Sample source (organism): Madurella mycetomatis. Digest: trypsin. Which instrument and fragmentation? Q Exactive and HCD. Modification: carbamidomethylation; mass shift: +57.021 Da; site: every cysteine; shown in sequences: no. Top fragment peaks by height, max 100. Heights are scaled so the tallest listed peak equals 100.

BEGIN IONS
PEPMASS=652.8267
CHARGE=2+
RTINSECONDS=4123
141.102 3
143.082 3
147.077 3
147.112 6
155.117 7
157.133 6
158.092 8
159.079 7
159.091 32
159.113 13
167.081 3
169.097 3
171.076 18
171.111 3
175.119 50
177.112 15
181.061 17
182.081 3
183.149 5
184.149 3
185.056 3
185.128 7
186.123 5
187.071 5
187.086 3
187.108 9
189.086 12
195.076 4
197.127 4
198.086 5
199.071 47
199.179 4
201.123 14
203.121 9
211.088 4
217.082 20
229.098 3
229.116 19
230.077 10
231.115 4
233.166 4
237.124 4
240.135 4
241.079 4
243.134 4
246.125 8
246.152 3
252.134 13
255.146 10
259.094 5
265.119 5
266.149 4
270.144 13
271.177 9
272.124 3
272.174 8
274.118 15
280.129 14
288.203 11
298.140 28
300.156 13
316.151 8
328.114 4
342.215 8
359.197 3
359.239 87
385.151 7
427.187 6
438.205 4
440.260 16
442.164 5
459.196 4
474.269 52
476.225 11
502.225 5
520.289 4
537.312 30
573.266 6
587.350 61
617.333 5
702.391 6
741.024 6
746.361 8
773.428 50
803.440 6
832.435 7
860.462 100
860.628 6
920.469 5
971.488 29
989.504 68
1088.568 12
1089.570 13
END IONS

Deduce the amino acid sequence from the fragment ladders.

A neutral mass of 1303.639 Da follows from the precursor at m/z 652.8267 with charge 2+.

The y ladder begins at 19.018 (water plus a proton) and is read from the C-terminus:
y1 175.119: +156.101 = R
y2 288.203: +113.084 = L/I
y3 359.239: +71.036 = A
y4 474.269: +115.030 = D
y5 587.350: +113.081 = L/I
y6 773.428: +186.078 = W
y7 860.462: +87.034 = S
y8 989.504: +129.042 = E
y9 1088.568: +99.064 = V
How far from the last y ion to MH+? 216.08 = perhaps D + T, or E + S (order unknown)

With a proton (1.007) as the starting point, the b ladder from the N-terminus reads:
b2 217.082: +216.075 = perhaps D + T, or E + S (order unknown)
b3 316.151: +99.069 = V

Together the steps give <216.075>VESWLDALR, with each open stretch written as its mass. Mass does not tell L from I, so L stands for either.

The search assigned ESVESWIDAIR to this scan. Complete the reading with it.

216.075 Da is ES, whose residues add up to 216.075.
The whole peptide comes to 1303.641 Da, against 1303.639 measured.

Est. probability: 99%
Ions assigned:
mz,ion
175.119,y1+
288.203,y2+
359.239,y3+
474.269,y4+
587.350,y5+
773.428,y6+
860.462,y7+
989.504,y8+
1088.568,y9+
217.082,b2+
316.151,b3+
158.092,y1-NH3+
271.177,y2-NH3+
342.215,y3-NH3+
971.488,y8-H2O+
199.071,b2-H2O+
298.140,b3-H2O+
427.187,b4-H2O+
189.086,a2+
157.133,int AI-CO
159.113,int SV-CO
169.097,int SV-H2O
185.128,int AI
187.071,int DA
187.108,int SV
201.123,int VE-CO
229.116,int VE
246.125,int SW-CO
274.118,int SW
300.156,int IDA
159.091,imm W
1089.570,y9+ M+1